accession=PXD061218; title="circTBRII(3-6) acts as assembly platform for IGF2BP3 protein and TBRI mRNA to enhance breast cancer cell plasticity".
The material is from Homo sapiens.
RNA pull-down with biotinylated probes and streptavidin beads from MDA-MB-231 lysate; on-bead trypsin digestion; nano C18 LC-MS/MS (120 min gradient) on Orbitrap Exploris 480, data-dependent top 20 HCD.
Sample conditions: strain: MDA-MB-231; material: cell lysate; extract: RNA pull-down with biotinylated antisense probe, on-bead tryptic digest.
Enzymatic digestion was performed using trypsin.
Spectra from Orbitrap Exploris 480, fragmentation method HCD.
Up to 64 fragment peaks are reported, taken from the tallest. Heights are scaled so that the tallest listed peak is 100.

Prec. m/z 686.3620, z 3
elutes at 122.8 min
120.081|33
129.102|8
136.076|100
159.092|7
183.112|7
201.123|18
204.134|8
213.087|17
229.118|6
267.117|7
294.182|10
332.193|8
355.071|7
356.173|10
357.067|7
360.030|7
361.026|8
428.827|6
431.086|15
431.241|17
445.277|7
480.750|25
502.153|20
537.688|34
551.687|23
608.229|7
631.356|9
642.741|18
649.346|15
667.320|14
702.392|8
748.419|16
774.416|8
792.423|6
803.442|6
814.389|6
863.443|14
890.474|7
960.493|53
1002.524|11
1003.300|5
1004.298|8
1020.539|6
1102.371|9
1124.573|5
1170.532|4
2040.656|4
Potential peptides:
1) EVLVDHVVEFSTAWLQGK - 99%
Mods: none
Molecular formula: C95H145N23O28
Monoisotopic mass: 2056.0629 Da
Matched intensity: 26%
Backbone bonds with an ion: 10 of 17
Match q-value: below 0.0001
Protein match: Endonuclease 8-like 2 (NEIL2, Q969S2)
Protein positions: 258-275
Order taken from the database: E1-V2, L3-V7, V8-E9, G17-K18
Assignments: 204.134 (y_2) | 332.193 (y_3) | 445.277 (y_4) | 631.356 (y_5) | 702.392 (y_6) | 803.442 (y_7) | 890.474 (y_8) | 229.118 (b_2) | 792.423 (b_7) | 1020.539 (b_9) | 863.443 (b_15++) | 129.102 (y_1-H2O) | 774.416 (b_7-H2O) | 1002.524 (b_9-H2O) | 201.123 (a_2) | 120.081 (F immonium) | 159.092 (W immonium)